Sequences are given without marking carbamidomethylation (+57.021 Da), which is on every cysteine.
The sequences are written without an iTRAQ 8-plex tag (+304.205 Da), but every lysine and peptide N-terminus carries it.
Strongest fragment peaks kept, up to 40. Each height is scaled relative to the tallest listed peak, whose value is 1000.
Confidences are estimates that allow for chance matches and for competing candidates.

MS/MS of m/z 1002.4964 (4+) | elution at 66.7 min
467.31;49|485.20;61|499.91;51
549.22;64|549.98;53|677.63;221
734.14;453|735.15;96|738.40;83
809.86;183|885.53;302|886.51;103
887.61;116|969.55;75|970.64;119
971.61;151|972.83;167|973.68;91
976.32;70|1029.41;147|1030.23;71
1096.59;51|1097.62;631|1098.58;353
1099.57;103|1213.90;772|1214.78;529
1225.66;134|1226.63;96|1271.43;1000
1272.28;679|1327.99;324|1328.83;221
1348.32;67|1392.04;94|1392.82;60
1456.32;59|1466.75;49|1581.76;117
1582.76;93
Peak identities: 887.61 is y15(2+); 972.83 is y17(2+); 1029.41 is y18(2+); 1213.90 is y22(2+); 809.86 is y22(3+); 1271.43 is y23(2+); 1327.99 is y24(2+); 1392.04 is y25(2+); 738.40 is b4; 885.53 is b5; 499.91 is b6(2+); 1097.62 is b7; 1225.66 is b8; 677.63 is b9(2+); 1466.75 is b10; 734.14 is b10(2+); 1581.76 is b11; 976.32 is b15(2+); 1096.59 is y9-NH3; 970.64 is a6; 886.51 is b5+i; 1098.58 is b7+i; 1226.63 is b8+i; 1582.76 is b11+i
Sequence: ACSDFLVQQLDPSNAIGIANFAEQIGCTELHQR
Match confidence: 90%
Precursor mass error: -1.4 ppm | Share of listed intensity explained: 70% | Bonds covered: 11 of 32 | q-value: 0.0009 | Protein match: Kelch-like ECH-associated protein 1 (Keap1, P57790) | Precursor neutral mass: 4005.956 Da

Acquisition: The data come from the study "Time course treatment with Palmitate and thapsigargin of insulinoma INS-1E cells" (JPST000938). Sample source (organism): Rattus rattus. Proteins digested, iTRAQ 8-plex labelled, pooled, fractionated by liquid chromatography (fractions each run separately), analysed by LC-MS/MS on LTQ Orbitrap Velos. Conditions of this sample: material: INS-1E insulinoma cells; strain: INS-1E. The protease used was trypsin. Spectra were acquired by CID fragmentation; the instrument was LTQ Orbitrap Velos. MS2 resolution: low (0.5 m/z tolerance).